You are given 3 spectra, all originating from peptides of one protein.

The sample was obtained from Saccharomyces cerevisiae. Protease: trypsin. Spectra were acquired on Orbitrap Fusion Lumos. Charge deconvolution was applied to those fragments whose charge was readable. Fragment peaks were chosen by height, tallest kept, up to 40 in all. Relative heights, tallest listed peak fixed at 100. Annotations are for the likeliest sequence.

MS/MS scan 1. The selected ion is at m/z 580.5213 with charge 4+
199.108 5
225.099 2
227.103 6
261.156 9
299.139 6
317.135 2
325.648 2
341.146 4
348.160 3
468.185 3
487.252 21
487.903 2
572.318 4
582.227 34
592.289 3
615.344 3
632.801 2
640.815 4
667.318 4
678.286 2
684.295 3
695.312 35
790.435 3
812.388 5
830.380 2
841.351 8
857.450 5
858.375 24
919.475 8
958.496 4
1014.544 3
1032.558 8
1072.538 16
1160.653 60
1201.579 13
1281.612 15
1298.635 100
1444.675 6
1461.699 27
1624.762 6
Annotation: 261.156 [y2 +NK] | 487.252 [y4 +PE] | 615.344 [y5 +K] | 857.450 [y7 +NQ] | 958.496 [y8 +T] | 1072.538 [y9 +N] | 1201.579 [y10 +E] | 1298.635 [y11 +P] | 1461.699 [y12 +Y] | 487.903 [y12+++] | 1624.762 [y13 +Y] | 225.099 [b2 +SH] | 468.185 [b4 +EN] | 582.227 [b5 +N] | 695.312 [b6 +L] | 348.160 [b6++] | 858.375 [b7 +Y] | 592.289 [y10-H2O++] | 1281.612 [y11-NH3] | 640.815 [y11-H2O++] | 1444.675 [y12-NH3] | 678.286 [b6-NH3] | 841.351 [b7-NH3] | 667.318 [a6] | 830.380 [a7] | 199.108 [int. PE-CO] | 227.103 [int. PE] | 341.146 [int. PEN] | 684.295 [int. PENTNQ]
ID: SHENNLYYPENTNQKPENK
Match probability: 99%
Alternative assignments: none in contention

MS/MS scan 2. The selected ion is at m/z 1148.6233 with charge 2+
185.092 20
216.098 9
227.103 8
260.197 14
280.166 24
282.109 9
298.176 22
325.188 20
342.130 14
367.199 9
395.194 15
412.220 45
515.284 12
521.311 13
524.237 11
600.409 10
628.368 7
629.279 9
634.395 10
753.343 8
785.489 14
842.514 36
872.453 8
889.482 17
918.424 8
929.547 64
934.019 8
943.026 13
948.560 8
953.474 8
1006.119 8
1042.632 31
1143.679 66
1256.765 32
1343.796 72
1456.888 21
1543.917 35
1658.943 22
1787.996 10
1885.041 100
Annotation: 260.197 [y2 +LK] | 600.409 [y5 +NLL] | 785.489 [y7 +GQ] | 842.514 [y8 +G] | 929.547 [y9 +S] | 1042.632 [y10 +L] | 1143.679 [y11 +T] | 1256.765 [y12 +L] | 1343.796 [y13 +S] | 1456.888 [y14 +L] | 1543.917 [y15 +S] | 1658.943 [y16 +D] | 1787.996 [y17 +E] | 1885.041 [y18 +P] | 943.026 [y18++] | 185.092 [b2 +SP] | 298.176 [b3 +L] | 412.220 [b4 +N] | 753.343 [b7 +PED] | 953.474 [b9 +SL] | 934.019 [y18-H2O++] | 280.166 [b3-H2O] | 395.194 [b4-NH3] | 227.103 [int. PE] | 325.188 [int. PLN] | 342.130 [int. PED] | 629.279 [int. PEDSLS]
ID: SPLNPEDSLSLTLSGGQNLLLK
Match probability: 99%
Alternative assignments: none in contention

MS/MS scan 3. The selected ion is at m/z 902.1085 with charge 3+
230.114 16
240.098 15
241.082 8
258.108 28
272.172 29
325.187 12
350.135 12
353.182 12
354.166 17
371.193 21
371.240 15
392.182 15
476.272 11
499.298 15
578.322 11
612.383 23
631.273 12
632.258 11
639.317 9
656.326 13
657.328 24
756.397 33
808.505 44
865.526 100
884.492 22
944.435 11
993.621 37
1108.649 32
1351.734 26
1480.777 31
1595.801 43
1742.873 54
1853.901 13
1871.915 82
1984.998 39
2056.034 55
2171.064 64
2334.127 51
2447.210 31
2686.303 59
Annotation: 272.172 [y2 +PR] | 371.240 [y3 +V] | 499.298 [y4 +Q] | 612.383 [y5 +L] | 808.505 [y7 +PV] | 865.526 [y8 +G] | 993.621 [y9 +K] | 1108.649 [y10 +D] | 1351.734 [y12 +NE] | 1480.777 [y13 +E] | 1595.801 [y14 +D] | 1742.873 [y15 +F] | 1871.915 [y16 +E] | 1984.998 [y17 +I] | 2056.034 [y18 +A] | 2171.064 [y19 +D] | 2334.127 [y20 +Y] | 2447.210 [y21 +L] | 258.108 [b2 +QE] | 371.193 [b3 +L] | 1853.901 [y16-H2O] | 240.098 [b2-H2O] | 241.082 [b2-NH3] | 353.182 [b3-H2O] | 354.166 [b3-NH3] | 631.273 [b5-H2O] | 632.258 [b5-NH3] | 944.435 [b8-H2O] | 230.114 [a2] | 325.187 [int. QVP] | 350.135 [int. YDA] | 392.182 [int. LYD]
ID: QELYDAIEFDENEDKGPVLQVPR
Match probability: 99%
Alternative assignments: none in contention

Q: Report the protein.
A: Intermembrane lipid transfer protein VPS13 (VPS13, Q07878).